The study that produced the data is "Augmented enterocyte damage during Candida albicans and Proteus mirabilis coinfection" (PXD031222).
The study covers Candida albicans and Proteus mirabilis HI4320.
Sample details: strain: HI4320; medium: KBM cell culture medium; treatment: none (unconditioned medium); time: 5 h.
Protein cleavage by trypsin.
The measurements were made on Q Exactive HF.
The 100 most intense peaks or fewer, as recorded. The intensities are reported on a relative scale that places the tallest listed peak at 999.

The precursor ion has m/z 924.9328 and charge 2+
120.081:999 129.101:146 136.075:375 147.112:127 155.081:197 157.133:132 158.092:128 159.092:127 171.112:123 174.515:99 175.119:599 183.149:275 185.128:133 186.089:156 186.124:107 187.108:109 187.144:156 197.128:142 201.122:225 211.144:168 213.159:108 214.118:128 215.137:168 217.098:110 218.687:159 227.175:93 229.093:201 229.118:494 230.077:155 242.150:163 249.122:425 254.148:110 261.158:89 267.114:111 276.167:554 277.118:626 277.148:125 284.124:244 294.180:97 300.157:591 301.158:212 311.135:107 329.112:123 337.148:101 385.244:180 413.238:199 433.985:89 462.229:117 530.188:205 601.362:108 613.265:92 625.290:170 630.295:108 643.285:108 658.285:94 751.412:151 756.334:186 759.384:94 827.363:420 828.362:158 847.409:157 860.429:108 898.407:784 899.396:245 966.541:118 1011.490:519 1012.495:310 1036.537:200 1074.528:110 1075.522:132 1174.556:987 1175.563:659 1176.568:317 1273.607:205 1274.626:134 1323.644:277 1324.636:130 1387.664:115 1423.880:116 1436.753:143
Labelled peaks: 175.119 [y1 +R], 276.167 [y2 +T], 462.229 [y4 +GE], 625.290 [y5 +Y], 756.334 [y6 +M], 827.363 [y7 +A], 898.407 [y8 +A], 1011.490 [y9 +L], 1174.556 [y10 +Y], 1273.607 [y11 +V], 1387.664 [y12 +N], 277.118 [b2 +FE], 158.092 [y1-NH3], 658.285 [b6-NH3], 1075.522 [b10-H2O], 249.122 [a2], 157.133 [internal-LA-CO], 185.128 [internal-LA], 186.089 [internal-AN], 186.124 [internal-NV-CO], 214.118 [internal-NV], 229.093 [internal-NN], 120.081 [imm F], 136.075 [imm Y], 828.362 [y7 isotope], 1012.495 [y9 isotope], 1175.563 [y10 isotope], 1176.568 [y10 2nd isotope]
Best match: FEANNVYLAAMYGETR, 99%
Modifications: none; Chemical formula: C82H121N21O26S; Mass error: -0.1 ppm; Explained intensity: 54%; Bonds covered: 12 of 15; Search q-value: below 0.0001